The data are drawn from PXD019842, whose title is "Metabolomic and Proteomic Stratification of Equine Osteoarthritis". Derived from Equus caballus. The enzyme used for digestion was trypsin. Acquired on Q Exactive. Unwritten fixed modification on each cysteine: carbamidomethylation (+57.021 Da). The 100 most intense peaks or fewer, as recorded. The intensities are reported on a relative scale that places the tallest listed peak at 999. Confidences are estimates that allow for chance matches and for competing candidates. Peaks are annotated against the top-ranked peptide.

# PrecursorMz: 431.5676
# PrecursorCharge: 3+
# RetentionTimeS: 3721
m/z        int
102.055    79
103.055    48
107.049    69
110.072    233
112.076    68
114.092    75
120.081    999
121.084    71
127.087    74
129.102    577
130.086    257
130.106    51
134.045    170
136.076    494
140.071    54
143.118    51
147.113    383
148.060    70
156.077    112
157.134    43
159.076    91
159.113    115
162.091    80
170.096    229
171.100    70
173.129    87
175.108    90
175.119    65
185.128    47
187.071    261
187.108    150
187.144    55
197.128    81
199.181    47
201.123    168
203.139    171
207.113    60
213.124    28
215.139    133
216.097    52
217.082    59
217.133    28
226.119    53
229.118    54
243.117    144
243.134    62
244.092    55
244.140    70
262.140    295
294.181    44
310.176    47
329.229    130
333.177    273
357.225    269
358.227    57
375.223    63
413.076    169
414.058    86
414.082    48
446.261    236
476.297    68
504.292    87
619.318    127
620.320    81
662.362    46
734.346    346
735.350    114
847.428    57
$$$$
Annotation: 147.113 y1 +K | 262.140 y2 +D | 333.177 y3 +A | 446.261 y4 +I | 244.140 b2 +RS | 357.225 b3 +L | 504.292 b4 +F | 619.318 b5 +N[+0.9840] | 734.346 b6 +D | 847.428 b7 +L | 129.102 y1-18 | 130.086 y1-17 | 329.229 a3 | 476.297 a4 | 157.134 internal IA-28 | 159.076 internal AD-28 | 173.129 internal SL-28 | 185.128 internal IA | 187.071 internal AD | 201.123 internal SL | 229.118 internal DL | 120.081 F immonium | 121.084 F immonium iso1 | 130.106 y1-18 iso1 | 358.227 b3 iso1 | 620.320 b5 iso1 | 735.350 b6 iso1
Interpretation: RSLFN[+0.9840]DLIADK
Conf.: 0.99
Mods: deamidation on N5 | Elemental formula: C57H93N15O19 | Calculated monoisotopic mass: 1291.6772 Da | Explained intensity: 57% | Cleavages seen: 9 of 10 | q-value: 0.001 | From protein: Alpha-2-macroglobulin (A2M, F6QAD8) | Taxon: Equus caballus | Neutral mass: 1291.681 Da | Order taken from the database: R1-S2